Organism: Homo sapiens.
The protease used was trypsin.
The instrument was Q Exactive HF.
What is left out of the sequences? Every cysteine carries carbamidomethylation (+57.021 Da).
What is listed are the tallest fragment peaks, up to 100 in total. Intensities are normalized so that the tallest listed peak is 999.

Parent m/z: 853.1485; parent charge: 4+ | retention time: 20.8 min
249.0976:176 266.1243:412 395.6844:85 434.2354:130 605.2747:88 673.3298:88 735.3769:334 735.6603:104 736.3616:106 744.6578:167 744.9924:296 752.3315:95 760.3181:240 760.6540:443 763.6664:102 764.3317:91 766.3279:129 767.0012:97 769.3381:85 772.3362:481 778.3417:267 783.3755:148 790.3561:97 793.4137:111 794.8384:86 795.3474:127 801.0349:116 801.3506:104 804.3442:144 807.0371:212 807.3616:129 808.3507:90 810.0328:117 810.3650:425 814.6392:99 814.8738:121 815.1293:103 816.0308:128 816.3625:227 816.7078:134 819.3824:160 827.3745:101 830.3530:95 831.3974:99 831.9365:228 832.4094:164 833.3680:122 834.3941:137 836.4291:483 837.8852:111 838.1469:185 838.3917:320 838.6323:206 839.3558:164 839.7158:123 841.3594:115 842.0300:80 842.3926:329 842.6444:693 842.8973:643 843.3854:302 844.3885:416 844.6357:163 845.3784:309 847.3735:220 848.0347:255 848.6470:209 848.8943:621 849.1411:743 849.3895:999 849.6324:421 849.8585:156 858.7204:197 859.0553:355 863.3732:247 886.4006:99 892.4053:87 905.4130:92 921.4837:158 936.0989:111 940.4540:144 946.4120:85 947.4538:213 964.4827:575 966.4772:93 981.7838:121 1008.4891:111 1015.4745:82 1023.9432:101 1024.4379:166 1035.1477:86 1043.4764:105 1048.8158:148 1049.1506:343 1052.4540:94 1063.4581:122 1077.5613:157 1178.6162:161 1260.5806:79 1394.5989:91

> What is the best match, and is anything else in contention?
  HQTTHGQTGDTTEHGHPSHGQTIQTGSR[+0.9840]TTGR | 0.90

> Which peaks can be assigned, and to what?
b(2)-NH3 (249.0976), b(2) (266.1243), b(7) 2+ (395.6844), y(4) (434.2354), b(5) (605.2747), y(7) (735.3769), b(21) 3+ (744.6578), b(21) 3+ isotope (744.9924), b(14) 2+ (766.3279), b(22) 3+ (778.3417), b(7) (790.3561), b(15) 2+ (794.8384), b(15) 2+ isotope (795.3474), b(23) 3+ (816.0308), b(23) 3+ isotope (816.3625), y(8) (836.4291), precursor-H2O 4+ (848.6470), precursor-NH3 4+ (848.8943), precursor-NH3 4+ isotope (849.1411), precursor-NH3 4+ 2nd isotope (849.3895), b(24) 3+ (858.7204), b(24) 3+ isotope (859.0553), b(16) 2+ (863.3732), b(25) 3+ (892.4053), b(18)-H2O 2+ (946.4120), y(9)-NH3 (947.4538), y(9) (964.4827), y(19) 2+ (1008.4891), b(19) 2+ (1023.9432), b(19) 2+ isotope (1024.4379), y(30) 3+ (1048.8158), y(30) 3+ isotope (1049.1506), b(20) 2+ (1052.4540), b(10) (1063.4581), y(10) (1077.5613), y(11) (1178.6162), b(13) (1394.5989)